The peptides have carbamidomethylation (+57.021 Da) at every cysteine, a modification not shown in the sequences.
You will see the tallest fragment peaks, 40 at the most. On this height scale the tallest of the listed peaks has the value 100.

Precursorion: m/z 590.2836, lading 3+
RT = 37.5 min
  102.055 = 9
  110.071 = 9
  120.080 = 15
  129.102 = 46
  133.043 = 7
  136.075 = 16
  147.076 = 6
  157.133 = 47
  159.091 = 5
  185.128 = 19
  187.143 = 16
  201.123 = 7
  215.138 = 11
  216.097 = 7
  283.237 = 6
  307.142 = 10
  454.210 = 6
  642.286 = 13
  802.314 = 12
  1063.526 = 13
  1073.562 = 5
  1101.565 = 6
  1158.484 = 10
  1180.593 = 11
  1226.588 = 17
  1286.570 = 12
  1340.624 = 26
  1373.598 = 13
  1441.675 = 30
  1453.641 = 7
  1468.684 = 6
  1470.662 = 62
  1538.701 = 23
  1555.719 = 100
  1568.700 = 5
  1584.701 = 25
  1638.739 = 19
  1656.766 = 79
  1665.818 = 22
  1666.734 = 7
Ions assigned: y2 = 307.142, y3 = 454.210, y5 = 642.286, y6 = 802.314, y9 = 1158.484, y10 = 1286.570, y11 = 1373.598, y12 = 1470.662, y13 = 1584.701, b2 = 185.128, y1-H2O = 129.102, y12-NH3 = 1453.641, a2 = 157.133, immonium E = 102.055, immonium F = 120.080, immonium C(cam) = 133.043
Best match: AINPSKENLCSTFCK
Certainty: 0.99
Modifications: only the fixed ones
Theoretical neutral mass: 1767.8284 Da
Precursor mass error: +0.3 ppm
Bonds covered: 9 of 14
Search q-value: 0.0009
From protein: Alpha-S2-casein (CSN1S2, P02663)
Protein positions: 42-56
Organism: Bos taurus
Residues the ladder does not order: A1-I2, E7-L9, S11-T12, C14-K15

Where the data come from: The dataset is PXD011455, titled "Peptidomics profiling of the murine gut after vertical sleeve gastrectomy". The sample comes from Mus musculus. Sample conditions: extract: 80% acetonitrile supernatant, HLB solid phase extraction, reduced and alkylated peptides. The spectra come from peptides that were not subjected to protease digestion. Tandem mass spectra were obtained on Q Exactive.